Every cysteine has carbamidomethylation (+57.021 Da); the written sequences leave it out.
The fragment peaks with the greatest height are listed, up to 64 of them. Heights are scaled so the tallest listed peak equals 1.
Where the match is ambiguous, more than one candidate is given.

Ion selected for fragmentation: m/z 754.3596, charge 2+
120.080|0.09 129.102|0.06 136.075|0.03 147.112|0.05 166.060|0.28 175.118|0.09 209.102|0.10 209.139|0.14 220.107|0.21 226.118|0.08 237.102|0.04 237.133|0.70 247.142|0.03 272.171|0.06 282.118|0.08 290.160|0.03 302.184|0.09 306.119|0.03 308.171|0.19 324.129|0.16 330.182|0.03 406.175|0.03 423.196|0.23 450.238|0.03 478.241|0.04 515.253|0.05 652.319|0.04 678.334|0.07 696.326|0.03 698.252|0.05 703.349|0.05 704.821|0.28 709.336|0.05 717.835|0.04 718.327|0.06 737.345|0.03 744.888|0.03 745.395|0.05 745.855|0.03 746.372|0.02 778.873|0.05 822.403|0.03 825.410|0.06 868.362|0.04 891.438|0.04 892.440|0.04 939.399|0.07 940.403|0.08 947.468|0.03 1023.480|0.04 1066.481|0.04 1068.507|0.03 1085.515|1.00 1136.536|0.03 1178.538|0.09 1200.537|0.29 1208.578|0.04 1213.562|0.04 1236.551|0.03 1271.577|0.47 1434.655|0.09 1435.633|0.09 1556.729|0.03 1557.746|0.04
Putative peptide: VHADPYFGWYPR
How sure: 99%
Not ruled out: none in contention
Monoisotopic mass: 1506.7044 Da; Precursor error: +0.1 ppm; Matched intensity: 61%; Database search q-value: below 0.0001; Protein's organism: Caenorhabditis elegans
Interpreted peaks:
120.080|0.09[imm F] 129.102|0.06[?] 136.075|0.03[imm Y] 147.112|0.05[?] 166.060|0.28[?] 175.118|0.09[y1+] 209.102|0.10[int. HA] 209.139|0.14[a2+] 220.107|0.21[?] 226.118|0.08[?] 237.102|0.04[?] 237.133|0.70[b2+] 247.142|0.03[?] 272.171|0.06[y2+] 282.118|0.08[?] 290.160|0.03[b3-H2O+] 302.184|0.09[?] 306.119|0.03[?] 308.171|0.19[b3+] 324.129|0.16[int. HAD] 330.182|0.03[?] 406.175|0.03[?] 423.196|0.23[b4+] 450.238|0.03[?] 478.241|0.04[?] 515.253|0.05[?] 652.319|0.04[?] 678.334|0.07[y5+] 696.326|0.03[?] 698.252|0.05[?] 703.349|0.05[?] 704.821|0.28[y11++] 709.336|0.05[?] 717.835|0.04[?] 718.327|0.06[?] 737.345|0.03[?] 744.888|0.03[?] 745.395|0.05[?] 745.855|0.03[?] 746.372|0.02[?] 778.873|0.05[?] 822.403|0.03[?] 825.410|0.06[y6+] 868.362|0.04[?] 891.438|0.04[?] 892.440|0.04[?] 939.399|0.07[?] 940.403|0.08[?] 947.468|0.03[?] 1023.480|0.04[?] 1066.481|0.04[?] 1068.507|0.03[?] 1085.515|1.00[y8+] 1136.536|0.03[?] 1178.538|0.09[?] 1200.537|0.29[y9+] 1208.578|0.04[?] 1213.562|0.04[?] 1236.551|0.03[b10+] 1271.577|0.47[y10+] 1434.655|0.09[?] 1435.633|0.09[?] 1556.729|0.03[?] 1557.746|0.04[?]

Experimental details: Organism: Caenorhabditis elegans. The sample: material: embryos; treatment: heat stress (26 °C); extract: GFP-Trap immunoprecipitation. Digestion: trypsin. Spectra were acquired by HCD fragmentation; the instrument was Orbitrap Exploris 480.